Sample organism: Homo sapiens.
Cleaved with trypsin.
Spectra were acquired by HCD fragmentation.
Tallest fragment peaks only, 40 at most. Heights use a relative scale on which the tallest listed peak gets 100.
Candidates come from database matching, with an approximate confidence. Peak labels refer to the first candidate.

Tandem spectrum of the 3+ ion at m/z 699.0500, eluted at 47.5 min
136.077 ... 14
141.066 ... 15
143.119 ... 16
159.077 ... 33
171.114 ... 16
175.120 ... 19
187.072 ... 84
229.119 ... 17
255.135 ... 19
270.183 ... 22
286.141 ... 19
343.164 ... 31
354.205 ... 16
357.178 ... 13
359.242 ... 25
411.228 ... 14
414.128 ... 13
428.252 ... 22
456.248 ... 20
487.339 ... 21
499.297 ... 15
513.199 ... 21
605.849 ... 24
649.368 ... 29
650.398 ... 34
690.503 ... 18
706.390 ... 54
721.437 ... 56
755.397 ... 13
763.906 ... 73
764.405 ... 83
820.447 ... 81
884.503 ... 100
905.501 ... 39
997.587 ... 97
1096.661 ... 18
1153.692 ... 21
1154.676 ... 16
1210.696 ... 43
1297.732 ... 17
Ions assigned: 884.503 (y7), 997.587 (y8), 187.072 (b2), 764.405 (y14++ iso1), 820.447 (y15++), 763.906 (y14++), 721.437 (y6), 706.390 (y13++), 1210.696 (y11), 905.501 (y17++), 650.398 (y5), 159.077 (a2), 343.164 (b4), 649.368 (y12++), 359.242 (y3), 605.849 (y11++), 428.252 (a5), 270.183 (internal VGL), 487.339 (y4), 456.248 (b5), 286.141 (b3), 175.120 (y1), 1096.661 (y9), 1297.732 (y12), 229.119 (internal EV), 171.114 (internal GL), 143.119 (internal GL-CO), 499.297 (y8++), 136.077 (Y immonium), 755.397 (y14-NH3++)
Suggested sequence: GEVGLLDNSGGVIYAYKALR
ID confidence: 0.99
Competing matches: none close
Mass error: +8.2 ppm | Source protein: Peroxisomal sarcosine oxidase (PIPOX, Q9P0Z9) | Location: 137-156 | Order not shown by the fragments: G1-E2, A18-L19